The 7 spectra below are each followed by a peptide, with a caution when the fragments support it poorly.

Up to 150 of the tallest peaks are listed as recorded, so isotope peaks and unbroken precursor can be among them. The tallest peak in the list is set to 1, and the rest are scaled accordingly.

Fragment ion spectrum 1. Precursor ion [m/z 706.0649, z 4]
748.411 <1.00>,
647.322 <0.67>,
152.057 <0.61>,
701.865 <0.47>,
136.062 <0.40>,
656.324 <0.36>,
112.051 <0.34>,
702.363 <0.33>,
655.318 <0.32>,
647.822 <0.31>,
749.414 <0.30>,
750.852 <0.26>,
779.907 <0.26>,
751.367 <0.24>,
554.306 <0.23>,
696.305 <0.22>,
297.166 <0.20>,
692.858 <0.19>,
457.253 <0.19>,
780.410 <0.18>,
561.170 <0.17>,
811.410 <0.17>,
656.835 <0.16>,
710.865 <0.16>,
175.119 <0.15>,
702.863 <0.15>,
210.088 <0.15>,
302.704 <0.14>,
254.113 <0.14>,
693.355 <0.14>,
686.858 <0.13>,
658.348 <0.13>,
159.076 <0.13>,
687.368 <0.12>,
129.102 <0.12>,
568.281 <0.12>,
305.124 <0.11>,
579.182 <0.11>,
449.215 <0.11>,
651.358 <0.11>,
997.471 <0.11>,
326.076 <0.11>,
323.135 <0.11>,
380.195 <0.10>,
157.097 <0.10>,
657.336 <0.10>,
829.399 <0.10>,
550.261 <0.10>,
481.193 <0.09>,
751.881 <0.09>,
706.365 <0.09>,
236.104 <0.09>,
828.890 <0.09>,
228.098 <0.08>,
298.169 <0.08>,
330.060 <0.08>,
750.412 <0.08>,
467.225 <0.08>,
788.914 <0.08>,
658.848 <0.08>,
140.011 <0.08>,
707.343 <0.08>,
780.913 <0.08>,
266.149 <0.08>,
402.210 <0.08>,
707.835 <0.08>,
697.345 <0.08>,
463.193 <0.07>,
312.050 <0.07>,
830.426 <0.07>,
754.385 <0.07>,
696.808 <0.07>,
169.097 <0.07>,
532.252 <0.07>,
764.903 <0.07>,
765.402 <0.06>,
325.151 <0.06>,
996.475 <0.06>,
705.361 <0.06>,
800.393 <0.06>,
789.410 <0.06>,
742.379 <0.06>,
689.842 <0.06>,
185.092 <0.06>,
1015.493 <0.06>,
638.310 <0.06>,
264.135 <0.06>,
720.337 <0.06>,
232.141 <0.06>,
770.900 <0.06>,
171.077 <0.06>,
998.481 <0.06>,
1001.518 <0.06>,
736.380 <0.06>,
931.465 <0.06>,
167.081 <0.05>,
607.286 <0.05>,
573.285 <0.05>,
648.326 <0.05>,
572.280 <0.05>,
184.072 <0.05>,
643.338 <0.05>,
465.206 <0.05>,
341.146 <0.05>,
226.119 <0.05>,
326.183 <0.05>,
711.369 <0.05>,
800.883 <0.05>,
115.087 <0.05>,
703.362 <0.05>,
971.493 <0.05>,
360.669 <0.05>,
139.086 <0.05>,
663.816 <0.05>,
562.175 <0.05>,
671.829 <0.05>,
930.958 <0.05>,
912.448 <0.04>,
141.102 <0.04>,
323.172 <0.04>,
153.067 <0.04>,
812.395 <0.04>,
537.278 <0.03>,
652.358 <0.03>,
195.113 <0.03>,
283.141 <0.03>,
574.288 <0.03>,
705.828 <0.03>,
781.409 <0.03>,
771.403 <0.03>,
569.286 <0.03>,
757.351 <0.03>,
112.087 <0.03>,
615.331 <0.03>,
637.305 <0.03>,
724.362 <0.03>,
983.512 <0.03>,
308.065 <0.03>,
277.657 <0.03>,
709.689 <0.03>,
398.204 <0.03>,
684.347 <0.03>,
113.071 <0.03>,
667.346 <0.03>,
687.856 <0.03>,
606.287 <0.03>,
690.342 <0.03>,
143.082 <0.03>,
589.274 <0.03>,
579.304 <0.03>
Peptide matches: unassigned

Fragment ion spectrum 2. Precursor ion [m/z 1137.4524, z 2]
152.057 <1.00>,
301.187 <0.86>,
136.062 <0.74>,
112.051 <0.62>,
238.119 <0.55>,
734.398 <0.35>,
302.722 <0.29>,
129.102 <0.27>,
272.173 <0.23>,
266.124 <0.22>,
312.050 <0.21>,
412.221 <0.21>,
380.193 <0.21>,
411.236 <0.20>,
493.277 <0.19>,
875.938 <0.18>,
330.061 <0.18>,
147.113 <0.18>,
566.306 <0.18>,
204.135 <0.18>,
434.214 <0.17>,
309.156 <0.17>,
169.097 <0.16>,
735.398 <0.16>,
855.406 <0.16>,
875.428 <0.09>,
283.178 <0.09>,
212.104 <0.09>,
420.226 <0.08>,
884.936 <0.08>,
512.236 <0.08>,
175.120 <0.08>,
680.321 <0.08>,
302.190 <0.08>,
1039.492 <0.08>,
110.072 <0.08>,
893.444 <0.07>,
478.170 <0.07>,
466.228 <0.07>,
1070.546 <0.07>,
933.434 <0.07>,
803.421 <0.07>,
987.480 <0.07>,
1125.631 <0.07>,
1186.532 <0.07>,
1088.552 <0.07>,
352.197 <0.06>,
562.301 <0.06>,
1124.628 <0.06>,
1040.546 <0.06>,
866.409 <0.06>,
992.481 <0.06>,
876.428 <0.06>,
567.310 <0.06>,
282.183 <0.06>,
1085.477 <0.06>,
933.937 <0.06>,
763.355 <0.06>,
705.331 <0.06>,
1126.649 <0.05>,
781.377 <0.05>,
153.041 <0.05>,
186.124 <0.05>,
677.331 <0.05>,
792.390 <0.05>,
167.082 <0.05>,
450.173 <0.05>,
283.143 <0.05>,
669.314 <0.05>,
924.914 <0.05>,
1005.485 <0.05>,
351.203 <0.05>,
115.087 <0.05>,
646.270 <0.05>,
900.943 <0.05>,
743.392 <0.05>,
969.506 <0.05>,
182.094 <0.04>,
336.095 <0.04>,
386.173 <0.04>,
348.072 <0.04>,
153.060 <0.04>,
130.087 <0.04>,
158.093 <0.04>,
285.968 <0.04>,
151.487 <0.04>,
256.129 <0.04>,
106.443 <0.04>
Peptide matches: no peptide assigned

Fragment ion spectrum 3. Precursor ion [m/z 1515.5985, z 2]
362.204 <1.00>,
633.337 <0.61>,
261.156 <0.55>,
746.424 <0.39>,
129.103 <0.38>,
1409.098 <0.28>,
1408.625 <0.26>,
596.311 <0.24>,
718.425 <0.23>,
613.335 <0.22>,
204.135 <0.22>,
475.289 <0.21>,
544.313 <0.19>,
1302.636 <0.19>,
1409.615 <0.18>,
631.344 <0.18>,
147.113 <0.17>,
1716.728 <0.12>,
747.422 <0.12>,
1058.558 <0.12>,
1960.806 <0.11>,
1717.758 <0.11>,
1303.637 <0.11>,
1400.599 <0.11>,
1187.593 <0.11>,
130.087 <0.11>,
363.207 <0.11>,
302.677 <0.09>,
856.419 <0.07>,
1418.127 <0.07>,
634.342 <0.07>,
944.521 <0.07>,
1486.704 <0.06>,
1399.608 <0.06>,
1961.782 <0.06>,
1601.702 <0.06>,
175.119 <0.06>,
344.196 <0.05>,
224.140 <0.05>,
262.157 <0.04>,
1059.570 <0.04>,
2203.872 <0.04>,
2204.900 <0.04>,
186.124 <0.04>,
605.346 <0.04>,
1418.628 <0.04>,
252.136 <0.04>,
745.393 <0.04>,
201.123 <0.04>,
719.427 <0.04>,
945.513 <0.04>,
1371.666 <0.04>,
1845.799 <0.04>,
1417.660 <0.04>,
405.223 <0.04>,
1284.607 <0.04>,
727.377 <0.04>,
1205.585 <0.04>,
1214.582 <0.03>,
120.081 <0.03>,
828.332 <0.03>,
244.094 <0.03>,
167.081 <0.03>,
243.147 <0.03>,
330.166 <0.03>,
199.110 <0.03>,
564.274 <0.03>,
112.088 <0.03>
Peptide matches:
#1 VETFRIPTNEDS[Phospho]DDDEDENSS[Phospho]ITGGK (fair)
#2 VETFRIPTNEDS[Phospho]DDDEDENS[Phospho]SITGGK (speculative)
Positional isomers that this scan does not fully resolve.
Annotation (first sequence): 112.088 -> imm R-NH3, 120.081 -> imm F, 129.103 -> y1-H2O+, 130.087 -> y1-NH3+, 147.113 -> y1+, 186.124 -> y2-H2O+, 199.110 -> int PT, 201.123 -> a2+, 204.135 -> y2+, 243.147 -> y3-H2O+, 244.094 -> int NE, 261.156 -> y3+, 262.157 -> y3+ iso1, 330.166 -> b3+, 344.196 -> y4-H2O+, 362.204 -> y4+, 363.207 -> y4+ iso1, 405.223 -> int TFR, 475.289 -> y5+, 544.313 -> y6-H3PO4+, 605.346 -> a5+, 631.344 -> y7-H3PO4+, 633.337 -> b5+, 634.342 -> b5+ iso1, 718.425 -> a6+, 719.427 -> a6+ iso1, 746.424 -> b6+, 747.422 -> b6+ iso1, 944.521 -> b8+, 945.513 -> b8+ iso1, 1058.558 -> b9+, 1059.570 -> b9+ iso1, 1302.636 -> b11+, 1303.637 -> b11+ iso1, 1371.666 -> b12-H3PO4+, 1601.702 -> b14-H3PO4+, 1716.728 -> b15-H3PO4+, 1717.758 -> b15-H3PO4+ iso1, 1960.806 -> b17-H3PO4+, 1961.782 -> b17-H3PO4+ iso1

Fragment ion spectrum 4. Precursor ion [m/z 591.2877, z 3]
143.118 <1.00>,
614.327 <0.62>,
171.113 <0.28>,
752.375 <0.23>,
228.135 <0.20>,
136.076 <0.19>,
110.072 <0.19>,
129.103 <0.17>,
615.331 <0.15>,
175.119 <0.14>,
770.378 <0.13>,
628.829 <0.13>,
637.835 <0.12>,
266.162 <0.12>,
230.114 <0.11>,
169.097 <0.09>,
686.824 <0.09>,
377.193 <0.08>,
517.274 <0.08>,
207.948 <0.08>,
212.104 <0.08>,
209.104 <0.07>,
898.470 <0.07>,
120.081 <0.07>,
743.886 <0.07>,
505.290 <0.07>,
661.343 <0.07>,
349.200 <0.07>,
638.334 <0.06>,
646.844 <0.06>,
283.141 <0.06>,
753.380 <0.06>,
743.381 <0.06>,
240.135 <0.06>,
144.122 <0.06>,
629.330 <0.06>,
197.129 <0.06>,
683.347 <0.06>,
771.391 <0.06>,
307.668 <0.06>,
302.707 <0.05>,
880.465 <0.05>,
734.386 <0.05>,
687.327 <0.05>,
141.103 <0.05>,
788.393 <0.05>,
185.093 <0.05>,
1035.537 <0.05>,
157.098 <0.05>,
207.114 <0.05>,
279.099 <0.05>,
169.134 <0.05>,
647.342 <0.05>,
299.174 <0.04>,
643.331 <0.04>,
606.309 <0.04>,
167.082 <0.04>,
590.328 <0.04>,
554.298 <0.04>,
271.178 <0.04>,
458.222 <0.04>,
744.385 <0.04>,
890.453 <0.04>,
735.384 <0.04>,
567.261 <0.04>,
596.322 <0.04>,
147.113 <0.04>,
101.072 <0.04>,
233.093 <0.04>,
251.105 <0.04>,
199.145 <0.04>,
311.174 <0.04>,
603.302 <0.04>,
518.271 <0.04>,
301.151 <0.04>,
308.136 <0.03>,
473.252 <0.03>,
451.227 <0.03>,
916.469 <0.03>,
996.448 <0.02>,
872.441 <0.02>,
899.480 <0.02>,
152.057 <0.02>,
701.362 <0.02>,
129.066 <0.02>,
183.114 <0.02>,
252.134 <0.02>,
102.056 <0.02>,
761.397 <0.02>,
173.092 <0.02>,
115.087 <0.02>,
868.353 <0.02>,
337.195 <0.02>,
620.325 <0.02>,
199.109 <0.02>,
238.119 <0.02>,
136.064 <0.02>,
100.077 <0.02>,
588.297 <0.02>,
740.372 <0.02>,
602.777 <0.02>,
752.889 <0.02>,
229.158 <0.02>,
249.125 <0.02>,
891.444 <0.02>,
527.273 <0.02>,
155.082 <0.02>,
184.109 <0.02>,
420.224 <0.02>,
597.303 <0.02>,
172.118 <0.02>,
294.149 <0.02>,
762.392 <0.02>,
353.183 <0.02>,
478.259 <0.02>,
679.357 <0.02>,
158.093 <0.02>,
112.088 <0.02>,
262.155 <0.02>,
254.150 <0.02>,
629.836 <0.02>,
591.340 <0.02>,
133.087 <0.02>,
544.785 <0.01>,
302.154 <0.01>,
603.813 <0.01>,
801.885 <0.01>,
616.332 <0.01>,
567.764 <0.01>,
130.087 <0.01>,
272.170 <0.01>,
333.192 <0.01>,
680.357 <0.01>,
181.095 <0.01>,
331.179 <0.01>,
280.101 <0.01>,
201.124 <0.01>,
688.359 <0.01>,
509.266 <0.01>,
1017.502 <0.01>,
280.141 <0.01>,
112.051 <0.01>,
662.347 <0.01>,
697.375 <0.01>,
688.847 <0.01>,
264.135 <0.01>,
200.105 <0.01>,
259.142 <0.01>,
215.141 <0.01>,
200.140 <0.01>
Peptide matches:
#1 AVGATPAAHKSS[Phospho]PPSASR (fair)
#2 AVGATPAAHKS[Phospho]SPPSASR (speculative)
Positional isomers that this scan does not fully resolve.
Annotation (first sequence): 101.072 -> int GA-CO, 110.072 -> imm H, 112.088 -> imm R-NH3, 129.066 -> int GA, 129.103 -> int VG-CO, 141.103 -> int PA-CO, 143.118 -> a2+, 144.122 -> a2+ iso1, 155.082 -> int AT-H2O, 157.098 -> int VG, 158.093 -> y1-NH3+, 167.082 -> int PS-H2O, 169.097 -> int PA, 171.113 -> b2+, 172.118 -> b2+ iso1, 173.092 -> int AT, 175.119 -> y1+, 181.095 -> int TP-H2O, 185.093 -> int PS, 199.109 -> int TP, 200.140 -> a3+, 209.104 -> int AH, 212.104 -> int GAT-H2O, 228.135 -> b3+, 230.114 -> int GAT, 240.135 -> int PAA, 259.142 -> y5++, 262.155 -> y2+, 266.162 -> int HK, 271.178 -> a4+, 280.141 -> int AAH, 299.174 -> b4+, 307.668 -> y6++, 333.192 -> y3+, 337.195 -> int AHK, 353.183 -> int PPSA, 377.193 -> int PAAH, 420.224 -> y4+, 505.290 -> int PAAHK, 517.274 -> y5+, 518.271 -> y5+ iso1, 567.261 -> y10++, 567.764 -> y10++ iso1, 596.322 -> y6-H2O+, 597.303 -> y6-NH3+, 602.777 -> y11++, 614.327 -> y6+, 615.331 -> y6+ iso1, 616.332 -> y6+ iso2, 637.835 -> y13-H3PO4++, 638.334 -> y13-H3PO4++ iso1, 683.347 -> y7-H3PO4+, 686.824 -> y13++, 687.327 -> y13++ iso1, 688.359 -> y14-H3PO4++, 770.378 -> y8-H3PO4+, 771.391 -> y8-H3PO4+ iso1, 868.353 -> y8+, 898.470 -> y9-H3PO4+, 899.480 -> y9-H3PO4+ iso1, 996.448 -> y9+, 1035.537 -> y10-H3PO4+

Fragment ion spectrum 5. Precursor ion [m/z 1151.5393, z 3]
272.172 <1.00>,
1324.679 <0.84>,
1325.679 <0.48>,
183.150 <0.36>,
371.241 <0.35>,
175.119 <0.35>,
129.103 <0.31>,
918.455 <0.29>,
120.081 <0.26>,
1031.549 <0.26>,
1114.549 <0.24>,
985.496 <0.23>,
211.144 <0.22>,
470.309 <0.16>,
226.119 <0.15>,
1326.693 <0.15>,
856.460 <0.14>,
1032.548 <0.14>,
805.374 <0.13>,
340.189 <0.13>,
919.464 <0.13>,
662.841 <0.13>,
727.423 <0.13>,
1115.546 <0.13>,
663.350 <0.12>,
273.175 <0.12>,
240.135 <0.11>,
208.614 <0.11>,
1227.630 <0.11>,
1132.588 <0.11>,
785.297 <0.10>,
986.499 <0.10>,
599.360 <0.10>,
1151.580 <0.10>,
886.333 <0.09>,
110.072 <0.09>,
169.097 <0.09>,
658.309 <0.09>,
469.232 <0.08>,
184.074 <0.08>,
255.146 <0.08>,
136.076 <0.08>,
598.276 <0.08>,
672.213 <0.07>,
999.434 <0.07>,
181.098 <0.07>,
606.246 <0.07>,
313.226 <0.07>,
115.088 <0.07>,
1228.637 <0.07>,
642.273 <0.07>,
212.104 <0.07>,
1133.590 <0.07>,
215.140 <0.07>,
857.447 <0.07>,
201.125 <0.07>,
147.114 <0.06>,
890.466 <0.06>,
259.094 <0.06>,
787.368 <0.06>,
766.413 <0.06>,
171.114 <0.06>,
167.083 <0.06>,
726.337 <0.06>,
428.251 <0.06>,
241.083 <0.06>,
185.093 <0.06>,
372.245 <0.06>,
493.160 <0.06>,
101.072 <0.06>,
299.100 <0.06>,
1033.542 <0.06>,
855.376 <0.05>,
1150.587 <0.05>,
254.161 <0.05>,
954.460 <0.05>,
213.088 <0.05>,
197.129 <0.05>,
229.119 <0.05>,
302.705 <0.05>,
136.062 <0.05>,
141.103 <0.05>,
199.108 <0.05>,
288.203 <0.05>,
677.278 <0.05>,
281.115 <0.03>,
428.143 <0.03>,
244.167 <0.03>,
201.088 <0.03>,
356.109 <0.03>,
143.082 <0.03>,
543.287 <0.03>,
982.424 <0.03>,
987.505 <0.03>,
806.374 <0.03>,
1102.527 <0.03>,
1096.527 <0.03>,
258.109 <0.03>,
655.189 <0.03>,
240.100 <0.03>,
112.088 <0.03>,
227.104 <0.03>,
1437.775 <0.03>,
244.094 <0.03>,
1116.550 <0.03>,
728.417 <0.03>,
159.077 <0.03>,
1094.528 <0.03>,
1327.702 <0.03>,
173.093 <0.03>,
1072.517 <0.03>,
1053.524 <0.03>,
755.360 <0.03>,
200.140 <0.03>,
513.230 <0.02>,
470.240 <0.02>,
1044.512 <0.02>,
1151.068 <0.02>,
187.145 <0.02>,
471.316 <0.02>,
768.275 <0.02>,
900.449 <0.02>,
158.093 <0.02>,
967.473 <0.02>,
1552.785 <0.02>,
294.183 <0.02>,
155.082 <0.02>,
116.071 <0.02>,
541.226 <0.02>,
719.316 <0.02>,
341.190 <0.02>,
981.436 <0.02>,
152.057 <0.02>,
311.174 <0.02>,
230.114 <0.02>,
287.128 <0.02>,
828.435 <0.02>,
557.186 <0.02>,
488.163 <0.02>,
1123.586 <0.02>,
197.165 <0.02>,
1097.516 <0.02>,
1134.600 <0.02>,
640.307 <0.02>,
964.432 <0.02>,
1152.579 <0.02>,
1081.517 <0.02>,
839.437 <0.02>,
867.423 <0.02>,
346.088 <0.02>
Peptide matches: unassigned

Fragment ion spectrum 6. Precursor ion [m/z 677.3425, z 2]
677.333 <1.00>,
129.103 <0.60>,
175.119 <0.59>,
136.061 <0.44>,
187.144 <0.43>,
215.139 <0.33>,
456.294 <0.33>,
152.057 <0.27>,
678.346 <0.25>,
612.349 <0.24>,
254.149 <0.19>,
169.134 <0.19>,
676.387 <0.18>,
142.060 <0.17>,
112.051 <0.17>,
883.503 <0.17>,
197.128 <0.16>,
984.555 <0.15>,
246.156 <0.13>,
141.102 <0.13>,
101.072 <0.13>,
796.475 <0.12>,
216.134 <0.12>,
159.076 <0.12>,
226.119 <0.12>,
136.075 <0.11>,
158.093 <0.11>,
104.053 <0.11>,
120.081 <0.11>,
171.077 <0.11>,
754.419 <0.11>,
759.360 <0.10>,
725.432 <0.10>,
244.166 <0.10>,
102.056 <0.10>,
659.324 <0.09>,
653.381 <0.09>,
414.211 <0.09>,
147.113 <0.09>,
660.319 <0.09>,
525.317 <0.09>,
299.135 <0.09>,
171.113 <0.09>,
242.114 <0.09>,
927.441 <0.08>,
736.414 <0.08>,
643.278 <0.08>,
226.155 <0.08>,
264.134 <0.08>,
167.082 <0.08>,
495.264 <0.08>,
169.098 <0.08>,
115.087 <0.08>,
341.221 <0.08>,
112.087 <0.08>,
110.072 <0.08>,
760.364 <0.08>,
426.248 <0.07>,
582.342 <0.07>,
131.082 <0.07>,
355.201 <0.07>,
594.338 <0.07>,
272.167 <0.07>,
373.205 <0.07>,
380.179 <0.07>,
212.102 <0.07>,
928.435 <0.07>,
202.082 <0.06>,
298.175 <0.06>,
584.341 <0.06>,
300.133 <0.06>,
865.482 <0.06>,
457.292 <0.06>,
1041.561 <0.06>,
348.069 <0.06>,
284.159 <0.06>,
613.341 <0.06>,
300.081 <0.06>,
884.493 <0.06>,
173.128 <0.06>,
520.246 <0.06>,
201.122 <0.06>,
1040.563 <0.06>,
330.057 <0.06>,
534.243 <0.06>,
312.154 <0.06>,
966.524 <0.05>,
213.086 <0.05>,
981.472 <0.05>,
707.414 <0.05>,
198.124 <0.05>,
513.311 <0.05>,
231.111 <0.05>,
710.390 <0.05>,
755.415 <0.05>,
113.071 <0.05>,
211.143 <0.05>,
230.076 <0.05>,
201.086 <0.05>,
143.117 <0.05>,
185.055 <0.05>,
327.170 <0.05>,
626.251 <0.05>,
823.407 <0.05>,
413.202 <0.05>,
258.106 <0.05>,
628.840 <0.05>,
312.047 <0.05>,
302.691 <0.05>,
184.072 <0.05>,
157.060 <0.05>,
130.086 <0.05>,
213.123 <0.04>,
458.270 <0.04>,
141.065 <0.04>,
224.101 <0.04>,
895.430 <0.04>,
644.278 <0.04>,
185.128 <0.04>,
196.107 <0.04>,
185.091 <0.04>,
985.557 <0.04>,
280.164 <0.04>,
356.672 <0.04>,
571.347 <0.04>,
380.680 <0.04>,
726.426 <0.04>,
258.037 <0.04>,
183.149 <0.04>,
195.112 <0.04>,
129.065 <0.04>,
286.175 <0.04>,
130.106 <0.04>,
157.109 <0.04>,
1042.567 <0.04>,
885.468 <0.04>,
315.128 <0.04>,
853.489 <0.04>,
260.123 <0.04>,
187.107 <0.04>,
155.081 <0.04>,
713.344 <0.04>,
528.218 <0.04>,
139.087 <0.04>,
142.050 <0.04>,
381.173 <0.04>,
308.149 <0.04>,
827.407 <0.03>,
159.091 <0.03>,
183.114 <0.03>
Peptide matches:
#1 GTITSAISS[Phospho]PIAR (good)
Annotation: 112.087 -> imm R-NH3, 131.082 -> a2+, 141.065 -> b2-H2O+, 157.109 -> y1-H2O+, 158.093 -> y1-NH3+, 159.076 -> b2+, 175.119 -> y1+, 242.114 -> int TSA-H2O, 244.166 -> a3+, 246.156 -> y2+, 254.149 -> b3-H2O+, 260.123 -> int TSA, 272.167 -> b3+, 355.201 -> b4-H2O+, 373.205 -> b4+, 456.294 -> y4+, 457.292 -> y4+ iso1, 525.317 -> y5-H3PO4+, 612.349 -> y6-H3PO4+, 677.333 -> parent++, 725.432 -> y7-H3PO4+, 726.426 -> y7-H3PO4+ iso1, 796.475 -> y8-H3PO4+, 823.407 -> y7+, 883.503 -> y9-H3PO4+, 884.493 -> y9-H3PO4+ iso1, 981.472 -> y9+, 984.555 -> y10-H3PO4+, 985.557 -> y10-H3PO4+ iso1

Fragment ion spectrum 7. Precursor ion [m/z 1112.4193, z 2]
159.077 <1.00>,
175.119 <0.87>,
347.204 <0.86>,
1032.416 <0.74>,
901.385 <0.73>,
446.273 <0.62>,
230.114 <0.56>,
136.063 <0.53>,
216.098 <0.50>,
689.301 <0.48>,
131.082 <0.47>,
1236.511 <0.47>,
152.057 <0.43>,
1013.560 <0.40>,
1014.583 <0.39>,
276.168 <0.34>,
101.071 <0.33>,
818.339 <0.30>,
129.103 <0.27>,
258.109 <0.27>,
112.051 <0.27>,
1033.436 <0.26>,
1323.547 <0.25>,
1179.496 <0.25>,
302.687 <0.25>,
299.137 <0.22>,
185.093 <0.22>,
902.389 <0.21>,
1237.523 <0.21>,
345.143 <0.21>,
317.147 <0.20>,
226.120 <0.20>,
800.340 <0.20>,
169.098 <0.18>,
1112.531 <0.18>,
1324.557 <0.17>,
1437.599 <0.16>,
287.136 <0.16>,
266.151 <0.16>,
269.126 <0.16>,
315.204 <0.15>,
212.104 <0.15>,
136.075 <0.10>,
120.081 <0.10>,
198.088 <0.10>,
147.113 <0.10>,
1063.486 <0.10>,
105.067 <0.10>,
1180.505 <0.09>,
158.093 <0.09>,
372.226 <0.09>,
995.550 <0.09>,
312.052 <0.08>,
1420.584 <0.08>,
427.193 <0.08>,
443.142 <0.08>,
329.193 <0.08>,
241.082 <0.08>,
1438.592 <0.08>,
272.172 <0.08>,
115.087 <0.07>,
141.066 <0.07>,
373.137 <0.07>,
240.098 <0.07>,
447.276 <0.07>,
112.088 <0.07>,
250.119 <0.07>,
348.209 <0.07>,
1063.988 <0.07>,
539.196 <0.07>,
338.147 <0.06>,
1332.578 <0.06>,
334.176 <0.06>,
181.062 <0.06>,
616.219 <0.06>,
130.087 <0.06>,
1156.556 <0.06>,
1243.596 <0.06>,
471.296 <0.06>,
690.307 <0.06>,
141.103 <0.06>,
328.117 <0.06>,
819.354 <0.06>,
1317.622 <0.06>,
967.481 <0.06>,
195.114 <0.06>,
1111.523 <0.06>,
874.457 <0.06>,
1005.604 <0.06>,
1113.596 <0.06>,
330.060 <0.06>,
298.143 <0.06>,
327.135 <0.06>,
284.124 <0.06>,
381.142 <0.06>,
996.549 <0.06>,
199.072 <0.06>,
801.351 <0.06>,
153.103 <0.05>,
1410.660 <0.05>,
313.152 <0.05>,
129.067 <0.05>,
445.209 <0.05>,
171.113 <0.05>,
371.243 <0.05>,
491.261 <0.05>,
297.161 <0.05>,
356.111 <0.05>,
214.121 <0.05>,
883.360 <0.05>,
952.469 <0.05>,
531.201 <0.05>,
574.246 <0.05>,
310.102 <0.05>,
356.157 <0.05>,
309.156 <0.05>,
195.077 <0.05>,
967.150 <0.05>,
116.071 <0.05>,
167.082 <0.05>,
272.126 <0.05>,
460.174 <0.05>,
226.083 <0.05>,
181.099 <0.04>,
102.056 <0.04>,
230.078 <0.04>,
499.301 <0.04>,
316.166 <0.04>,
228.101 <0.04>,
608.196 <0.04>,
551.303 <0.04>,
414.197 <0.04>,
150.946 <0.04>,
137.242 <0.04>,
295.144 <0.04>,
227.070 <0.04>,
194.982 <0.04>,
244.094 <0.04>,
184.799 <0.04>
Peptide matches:
#1 SAASQEDNSGFMT[Phospho]EY[Phospho]VATR (firm)
Annotation: 101.071 -> imm Q, 102.056 -> imm E, 112.088 -> imm R-NH3, 120.081 -> imm F, 131.082 -> a2+, 136.075 -> imm Y, 141.066 -> b2-H2O+, 158.093 -> y1-NH3+, 159.077 -> b2+, 171.113 -> int VA, 175.119 -> y1+, 198.088 -> int SQ-H2O, 212.104 -> b3-H2O+, 216.098 -> int SQ, 230.078 -> int DN, 230.114 -> b3+, 240.098 -> int QE-H2O, 258.109 -> int QE, 269.126 -> int ASQ-H2O, 276.168 -> y2+, 287.136 -> int ASQ, 299.137 -> b4-H2O+, 317.147 -> b4+, 327.135 -> int SQE-H2O, 329.193 -> y3-H2O+, 345.143 -> int SQE, 347.204 -> y3+, 348.209 -> y3+ iso1, 373.137 -> int QED, 427.193 -> b5-H2O+, 445.209 -> b5+, 446.273 -> y4+, 447.276 -> y4+ iso1, 460.174 -> int SQED, 574.246 -> b6+, 689.301 -> y5+, 690.307 -> y5+ iso1, 800.340 -> y6-H2O+, 801.351 -> y6-H2O+ iso1, 818.339 -> y6+, 819.354 -> y6+ iso1, 901.385 -> y7-H3PO4+, 902.389 -> y7-H3PO4+ iso1, 1032.416 -> y8-H3PO4+, 1033.436 -> y8-H3PO4+ iso1, 1179.496 -> y9-H3PO4+, 1180.505 -> y9-H3PO4+ iso1, 1236.511 -> y10-H3PO4+, 1237.523 -> y10-H3PO4+ iso1, 1323.547 -> y11-H3PO4+, 1324.557 -> y11-H3PO4+ iso1

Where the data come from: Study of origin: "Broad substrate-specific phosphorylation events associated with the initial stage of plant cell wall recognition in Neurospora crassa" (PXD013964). The sample was taken from Neurospora crassa. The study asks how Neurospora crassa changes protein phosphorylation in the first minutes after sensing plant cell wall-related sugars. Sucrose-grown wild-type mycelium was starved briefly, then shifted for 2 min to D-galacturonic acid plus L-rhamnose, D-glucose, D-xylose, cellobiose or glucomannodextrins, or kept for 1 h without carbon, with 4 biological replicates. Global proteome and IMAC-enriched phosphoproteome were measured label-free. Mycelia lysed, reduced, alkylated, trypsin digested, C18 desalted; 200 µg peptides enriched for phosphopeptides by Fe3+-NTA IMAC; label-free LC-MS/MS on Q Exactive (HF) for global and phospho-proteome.